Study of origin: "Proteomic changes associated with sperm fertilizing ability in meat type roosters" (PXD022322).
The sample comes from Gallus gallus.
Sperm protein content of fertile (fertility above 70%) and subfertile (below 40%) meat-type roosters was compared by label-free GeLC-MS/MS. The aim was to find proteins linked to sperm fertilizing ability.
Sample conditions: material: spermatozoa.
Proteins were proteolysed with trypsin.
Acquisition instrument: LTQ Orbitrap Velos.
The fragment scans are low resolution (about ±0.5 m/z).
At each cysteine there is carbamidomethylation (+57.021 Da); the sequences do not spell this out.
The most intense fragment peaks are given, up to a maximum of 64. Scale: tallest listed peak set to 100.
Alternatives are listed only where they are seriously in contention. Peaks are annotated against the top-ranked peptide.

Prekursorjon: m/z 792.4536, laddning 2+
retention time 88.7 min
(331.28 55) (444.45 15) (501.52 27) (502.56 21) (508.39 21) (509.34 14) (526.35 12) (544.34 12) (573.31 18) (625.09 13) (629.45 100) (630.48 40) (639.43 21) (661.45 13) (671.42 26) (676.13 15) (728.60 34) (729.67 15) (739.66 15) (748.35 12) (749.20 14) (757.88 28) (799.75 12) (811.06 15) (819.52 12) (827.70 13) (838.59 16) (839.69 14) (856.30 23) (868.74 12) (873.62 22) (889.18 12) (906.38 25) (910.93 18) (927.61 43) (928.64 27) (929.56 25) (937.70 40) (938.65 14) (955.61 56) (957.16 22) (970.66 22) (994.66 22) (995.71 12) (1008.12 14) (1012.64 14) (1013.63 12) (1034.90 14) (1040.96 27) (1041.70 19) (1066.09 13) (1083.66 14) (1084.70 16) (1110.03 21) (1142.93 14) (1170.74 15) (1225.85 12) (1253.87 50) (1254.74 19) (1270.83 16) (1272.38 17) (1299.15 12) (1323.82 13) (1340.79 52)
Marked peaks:
331.28	y3
444.45	y4
501.52	y5
629.45	y7
728.60	y8
799.75	y9
927.61	y10
1270.83	y13
749.20	y15²⁺
544.34	b5
955.61	b9
1012.64	b10
1083.66	b11
1253.87	b13
1340.79	b14
526.35	b5-H2O
639.43	b6-H2O
838.59	b8-H2O
937.70	b9-H2O
994.66	b10-H2O
1323.82	b14-NH3
630.48	y7+i
729.67	y8+i
928.64	y10+i
995.71	b10-H2O+i
1254.74	b13+i
Candidate: SILTELQAVGAGLSPK (firm, 99%)
Error: -0.2 ppm; Explained intensity: 54%; Backbone bonds with an ion: 12 of 15; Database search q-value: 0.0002; From protein: Xaa-Pro aminopeptidase 1 (XPNPEP1, A0A8V0ZD89); Organism: Gallus gallus; Order not shown by the fragments: T4-E5, P15-K16